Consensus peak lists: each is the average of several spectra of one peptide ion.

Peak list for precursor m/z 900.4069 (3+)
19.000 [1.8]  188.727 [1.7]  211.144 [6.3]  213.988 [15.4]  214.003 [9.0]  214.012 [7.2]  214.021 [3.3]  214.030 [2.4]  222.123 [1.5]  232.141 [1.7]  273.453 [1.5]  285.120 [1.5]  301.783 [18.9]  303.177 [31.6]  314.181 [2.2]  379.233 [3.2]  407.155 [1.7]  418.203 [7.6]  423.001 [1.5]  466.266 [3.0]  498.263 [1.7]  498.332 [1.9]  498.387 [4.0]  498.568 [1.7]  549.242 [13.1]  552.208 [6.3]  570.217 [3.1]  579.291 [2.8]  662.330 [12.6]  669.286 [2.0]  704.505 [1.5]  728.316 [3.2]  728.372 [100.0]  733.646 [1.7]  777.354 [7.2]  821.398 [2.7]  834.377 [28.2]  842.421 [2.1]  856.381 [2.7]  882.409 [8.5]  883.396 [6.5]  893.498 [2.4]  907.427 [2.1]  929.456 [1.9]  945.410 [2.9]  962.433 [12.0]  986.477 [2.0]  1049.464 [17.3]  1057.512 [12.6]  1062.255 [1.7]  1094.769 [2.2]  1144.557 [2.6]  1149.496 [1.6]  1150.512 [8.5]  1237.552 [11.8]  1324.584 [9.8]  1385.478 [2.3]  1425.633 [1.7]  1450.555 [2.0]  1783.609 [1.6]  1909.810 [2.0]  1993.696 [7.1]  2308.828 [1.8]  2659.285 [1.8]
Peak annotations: {"303.18": "y2", "418.20": "y3", "549.24": "y4", "662.33": "y5", "777.35": "y6", "834.38": "y7", "962.43": "y8", "1049.46": "y9", "1150.51": "y10", "1237.55": "y11", "1324.58": "y12", "1425.63": "y13", "211.14": "b2", "379.23": "b4", "466.27": "b5", "842.42": "b9", "929.46": "b10", "986.48": "b11", "1057.51": "b12", "1144.56": "b13", "945.41": "y8-NH3"}
Plausible peptides:
#1 LPPASSSTTSGASN[Oxidation]TSSTSQGDIMDQR (99%)
Calculated mass: 2698.1988 Da
Intensity explained: 44%
From protein: Modulator of FtsH protease HflK (hflK, P0ABC7)
Location: 379-405
Organism: Escherichia coli

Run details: Organism(s): Escherichia coli. Fragment ions were generated by HCD.